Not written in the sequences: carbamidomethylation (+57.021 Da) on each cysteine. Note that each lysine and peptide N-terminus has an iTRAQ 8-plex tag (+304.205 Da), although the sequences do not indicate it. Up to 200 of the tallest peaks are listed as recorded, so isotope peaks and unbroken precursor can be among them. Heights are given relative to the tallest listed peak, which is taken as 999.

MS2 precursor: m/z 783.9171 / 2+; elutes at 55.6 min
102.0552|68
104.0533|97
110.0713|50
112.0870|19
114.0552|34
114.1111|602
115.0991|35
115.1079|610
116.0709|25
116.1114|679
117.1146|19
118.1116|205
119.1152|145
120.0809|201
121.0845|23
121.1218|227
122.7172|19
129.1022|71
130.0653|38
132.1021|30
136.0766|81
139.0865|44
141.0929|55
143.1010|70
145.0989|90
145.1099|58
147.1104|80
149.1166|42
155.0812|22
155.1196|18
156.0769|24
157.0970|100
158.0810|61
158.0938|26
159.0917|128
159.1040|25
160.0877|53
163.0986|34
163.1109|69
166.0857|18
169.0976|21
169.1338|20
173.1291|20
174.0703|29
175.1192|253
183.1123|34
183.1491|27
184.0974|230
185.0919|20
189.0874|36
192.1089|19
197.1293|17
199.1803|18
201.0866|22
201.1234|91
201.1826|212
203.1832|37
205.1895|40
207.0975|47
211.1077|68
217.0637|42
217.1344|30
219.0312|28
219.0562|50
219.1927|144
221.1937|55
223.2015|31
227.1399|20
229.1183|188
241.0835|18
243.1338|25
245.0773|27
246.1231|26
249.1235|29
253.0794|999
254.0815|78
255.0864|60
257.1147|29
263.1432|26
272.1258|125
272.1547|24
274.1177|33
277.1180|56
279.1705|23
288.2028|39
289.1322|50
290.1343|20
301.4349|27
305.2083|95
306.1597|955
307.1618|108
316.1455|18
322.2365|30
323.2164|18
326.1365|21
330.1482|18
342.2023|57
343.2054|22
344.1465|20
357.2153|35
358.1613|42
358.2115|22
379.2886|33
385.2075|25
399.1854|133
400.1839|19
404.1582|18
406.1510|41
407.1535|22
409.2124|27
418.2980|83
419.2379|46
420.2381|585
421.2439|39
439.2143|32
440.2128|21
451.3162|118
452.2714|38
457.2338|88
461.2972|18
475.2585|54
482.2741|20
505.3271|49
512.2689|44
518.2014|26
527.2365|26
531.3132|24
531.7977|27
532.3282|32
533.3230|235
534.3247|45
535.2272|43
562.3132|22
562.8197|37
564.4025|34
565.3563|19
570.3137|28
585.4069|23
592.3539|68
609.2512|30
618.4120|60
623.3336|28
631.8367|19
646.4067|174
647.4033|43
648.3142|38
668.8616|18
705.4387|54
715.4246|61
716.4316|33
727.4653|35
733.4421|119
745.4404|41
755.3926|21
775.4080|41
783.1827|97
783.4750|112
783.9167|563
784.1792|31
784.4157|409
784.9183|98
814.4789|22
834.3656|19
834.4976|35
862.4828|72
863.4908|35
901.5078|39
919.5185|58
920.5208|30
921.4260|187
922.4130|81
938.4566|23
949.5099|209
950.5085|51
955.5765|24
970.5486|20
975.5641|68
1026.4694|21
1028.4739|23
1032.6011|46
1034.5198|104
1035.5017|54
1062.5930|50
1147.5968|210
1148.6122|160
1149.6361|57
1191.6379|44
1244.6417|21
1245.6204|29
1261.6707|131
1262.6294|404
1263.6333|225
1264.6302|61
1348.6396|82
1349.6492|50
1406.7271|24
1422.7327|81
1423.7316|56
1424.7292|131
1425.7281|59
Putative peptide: DLISWINDMR
Estimated confidence: 99%
Mods: only the fixed ones; Molecular formula: C62[13C]7H111N18[15N]O20S; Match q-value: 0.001; Source protein: Spectrin alpha chain (C7M84_018870, A0A3R7LUE4); Organism: Penaeus vannamei; Observed mass: 1565.820 Da; Residues whose order the peaks leave open: N7-D8
Matched peaks:
- 175.1192: y1
- 306.1597: y2
- 535.2272: y4
- 648.3142: y5
- 921.4260: y7
- 1034.5198: y8
- 1147.5968: y9
- 420.2381: b1
- 533.3230: b2
- 646.4067: b3
- 733.4421: b4
- 919.5185: b5
- 1032.6011: b6
- 1261.6707: b8
- 158.0938: y1-NH3
- 289.1322: y2-NH3
- 404.1582: y3-NH3
- 518.2014: y4-NH3
- 316.1455: y5-NH3²⁺
- 715.4246: b4-H2O
- 901.5078: b5-H2O
- 1244.6417: b8-NH3
- 505.3271: a2
- 618.4120: a3
- 775.4080: precursor-NH3²⁺
- 783.9167: precursor²⁺
- 104.0533: imm(M)
- 112.0870: imm(R-NH3)
- 159.0917: imm(W)
- 114.1111: tag reporter
- 115.1079: tag reporter
- 116.1114: tag reporter
- 117.1146: tag reporter
- 118.1116: tag reporter
- 119.1152: tag reporter
- 121.1218: tag reporter
- 290.1343: y2-NH3 isotope
- 307.1618: y2 isotope
- 421.2439: b1 isotope
- 534.3247: b2 isotope
- 716.4316: b4-H2O isotope
- 784.4157: precursor²⁺ isotope
- 784.9183: precursor²⁺ 2nd isotope
- 920.5208: b5 isotope
Probably co-isolated: IDSLEIM(ox)SAIVEYIK, charge 3, m/z 783.45; its peaks: y1 451.3162, y2 564.4025, y3 727.4653, b5 862.4828, y5 955.5765, b6 975.5641

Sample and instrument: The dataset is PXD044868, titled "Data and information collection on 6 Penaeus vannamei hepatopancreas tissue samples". The sample was sourced from Penaeus vannamei. Experimental condition: material: hepatopancreas; treatment: white spot syndrome virus infection; time: 12 h post infection. Cleaved with trypsin. Instrument for these spectra: Q Exactive HF.